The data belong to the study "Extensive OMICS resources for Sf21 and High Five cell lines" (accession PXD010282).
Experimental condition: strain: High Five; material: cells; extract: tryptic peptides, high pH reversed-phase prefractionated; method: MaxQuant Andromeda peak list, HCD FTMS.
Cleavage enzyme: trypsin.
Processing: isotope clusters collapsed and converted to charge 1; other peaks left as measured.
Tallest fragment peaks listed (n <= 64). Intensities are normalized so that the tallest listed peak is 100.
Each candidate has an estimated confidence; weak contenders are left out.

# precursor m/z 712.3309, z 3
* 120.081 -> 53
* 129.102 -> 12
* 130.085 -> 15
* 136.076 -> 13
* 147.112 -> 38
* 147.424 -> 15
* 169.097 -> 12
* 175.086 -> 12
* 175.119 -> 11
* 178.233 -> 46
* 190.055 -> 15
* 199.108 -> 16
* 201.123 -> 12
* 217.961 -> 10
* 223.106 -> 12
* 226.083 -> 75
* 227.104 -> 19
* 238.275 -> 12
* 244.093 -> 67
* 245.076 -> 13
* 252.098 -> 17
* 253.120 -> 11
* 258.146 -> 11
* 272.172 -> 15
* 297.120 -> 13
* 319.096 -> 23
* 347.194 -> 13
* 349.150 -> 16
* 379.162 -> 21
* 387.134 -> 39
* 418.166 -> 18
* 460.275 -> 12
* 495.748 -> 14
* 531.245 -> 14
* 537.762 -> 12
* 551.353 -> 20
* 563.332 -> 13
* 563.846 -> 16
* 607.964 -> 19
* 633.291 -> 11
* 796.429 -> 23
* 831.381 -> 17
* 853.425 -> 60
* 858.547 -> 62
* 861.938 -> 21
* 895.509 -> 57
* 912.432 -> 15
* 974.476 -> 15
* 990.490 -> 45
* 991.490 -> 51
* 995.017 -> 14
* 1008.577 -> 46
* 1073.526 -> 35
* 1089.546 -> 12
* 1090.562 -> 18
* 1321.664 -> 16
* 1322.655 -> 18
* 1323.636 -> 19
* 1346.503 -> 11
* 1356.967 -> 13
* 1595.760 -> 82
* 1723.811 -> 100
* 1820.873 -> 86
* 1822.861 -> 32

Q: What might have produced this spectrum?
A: ENAPEC(+57.02)LTMVHYTELAEK
Confidence in the match: confident, 99%
Other candidates: none

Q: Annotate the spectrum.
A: y1 = 147.112, y3 = 347.194, y4 = 460.275, y7 = 853.425, y8 = 990.490, y8^2+ = 495.748, y9 = 1089.546, y11 = 1321.664, y14 = 1723.811, y15 = 1820.873, b2 = 244.093, y1-H2O = 129.102, y1-NH3 = 130.085, y2-H2O = 258.146, b2-H2O = 226.083, b3-H2O = 297.120, PEC(+57.02) internal = 387.134, imm Y = 136.076, y8 iso1 = 991.490

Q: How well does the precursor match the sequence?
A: A theoretical m/z of 712.3310 puts the error at -0.1 ppm.